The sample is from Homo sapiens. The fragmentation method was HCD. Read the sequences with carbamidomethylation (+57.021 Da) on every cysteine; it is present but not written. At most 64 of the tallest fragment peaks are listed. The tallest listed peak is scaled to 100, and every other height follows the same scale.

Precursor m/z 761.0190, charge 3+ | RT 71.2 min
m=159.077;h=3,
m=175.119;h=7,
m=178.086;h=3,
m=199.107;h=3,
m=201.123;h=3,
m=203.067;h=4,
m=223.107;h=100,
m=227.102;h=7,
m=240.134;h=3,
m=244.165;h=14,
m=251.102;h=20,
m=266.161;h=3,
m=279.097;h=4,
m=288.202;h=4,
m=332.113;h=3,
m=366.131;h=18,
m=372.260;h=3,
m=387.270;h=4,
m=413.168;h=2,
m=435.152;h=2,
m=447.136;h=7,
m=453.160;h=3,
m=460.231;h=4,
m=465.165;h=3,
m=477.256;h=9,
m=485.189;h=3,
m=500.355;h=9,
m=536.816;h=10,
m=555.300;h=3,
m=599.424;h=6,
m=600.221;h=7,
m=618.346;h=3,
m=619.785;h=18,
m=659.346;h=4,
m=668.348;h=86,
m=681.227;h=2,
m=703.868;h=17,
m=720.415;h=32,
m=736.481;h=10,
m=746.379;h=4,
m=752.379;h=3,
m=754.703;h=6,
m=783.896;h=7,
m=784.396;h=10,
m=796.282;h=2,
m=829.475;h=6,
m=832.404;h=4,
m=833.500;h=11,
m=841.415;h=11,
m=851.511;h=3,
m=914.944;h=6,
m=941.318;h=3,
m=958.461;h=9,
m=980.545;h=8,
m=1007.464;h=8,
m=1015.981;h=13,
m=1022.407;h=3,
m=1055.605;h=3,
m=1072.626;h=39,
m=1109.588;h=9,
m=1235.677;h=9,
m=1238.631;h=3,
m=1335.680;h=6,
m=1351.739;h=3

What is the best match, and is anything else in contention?
SYDSFDSEDYPAALPNHKPK - 0.99

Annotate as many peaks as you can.
244.165 -> y2 | 372.260 -> y3 | 720.415 -> y6 | 833.500 -> y7 | 1072.626 -> y10 | 536.816 -> y10^2+ | 1235.677 -> y11 | 618.346 -> y11^2+ | 783.896 -> y14^2+ | 841.415 -> y15^2+ | 914.944 -> y16^2+ | 958.461 -> y17^2+ | 1015.981 -> y18^2+ | 251.102 -> b2 | 366.131 -> b3 | 453.160 -> b4 | 600.221 -> b5 | 1055.605 -> y10-NH3 | 832.404 -> y15-H2O^2+ | 1007.464 -> y18-NH3^2+ | 435.152 -> b4-H2O | 223.107 -> a2 | 203.067 -> internal DS | 240.134 -> internal PAA | 266.161 -> internal HK | 279.097 -> internal YD | 447.136 -> internal DSED | 477.256 -> internal PNHK | 784.396 -> y14^2+ iso1

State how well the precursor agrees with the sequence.
Expected m/z 761.0184; deviation +0.7 ppm.